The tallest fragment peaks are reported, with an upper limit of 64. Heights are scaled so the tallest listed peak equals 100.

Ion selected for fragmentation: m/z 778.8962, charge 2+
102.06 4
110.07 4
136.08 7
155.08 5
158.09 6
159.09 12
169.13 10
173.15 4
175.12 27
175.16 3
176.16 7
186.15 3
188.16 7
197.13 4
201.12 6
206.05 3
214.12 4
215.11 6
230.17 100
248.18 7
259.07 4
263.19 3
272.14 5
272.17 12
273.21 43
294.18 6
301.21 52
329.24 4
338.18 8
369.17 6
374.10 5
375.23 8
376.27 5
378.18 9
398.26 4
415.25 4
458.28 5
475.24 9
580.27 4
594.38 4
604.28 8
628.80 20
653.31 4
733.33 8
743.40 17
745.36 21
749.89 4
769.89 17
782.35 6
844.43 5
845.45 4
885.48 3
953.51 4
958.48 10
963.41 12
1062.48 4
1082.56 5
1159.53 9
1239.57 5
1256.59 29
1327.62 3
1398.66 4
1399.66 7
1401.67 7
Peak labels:
  102.06 imm E
  158.09 y1-NH3
  159.09 imm W
  169.13 internal PV-CO
  175.12 y1
  197.13 internal PV
  201.12 internal VT
  230.17 cleaved tag
  272.14 y2-NH3
  273.21 a1
  294.18 internal PPV
  301.21 b1
  398.26 b2
  475.24 y3
  580.27 y9++
  594.38 b4
  604.28 y4
  628.80 y10++
  653.31 internal PPVTEE
  733.33 y5
  769.89 prec-H2O++
  953.51 b7
  963.41 y7
  1062.48 y8
  1082.56 b8
  1159.53 y9
  1239.57 y10-NH3
  1256.59 y10
Top candidate: (tmt)-APPVTEEEWNR [high, 99%]
Chemical formula: C66[13C]4H106N17[15N]O22
Precursor error: -3.5 ppm
Explained intensity: 65%
Bond coverage: 8 of 10
Taxon: Mus musculus

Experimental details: The sample derives from Mus musculus. Streptavidin pull-down of p110δ-AviTag or control from lysates; in-gel trypsin digestion; TMT10plex labelling; high-pH reversed-phase fractionation; nLC-MS/MS on Q Exactive Plus with HCD. Conditions of this sample: material: CD4+ T cell blasts; extract: streptavidin affinity purification; mixed: p110δ-AviTag vs control pull-down, unstimulated vs TCR-stimulated. Cleaved with trypsin. Instrument used: Q Exactive Plus. Fragmentation used: HCD.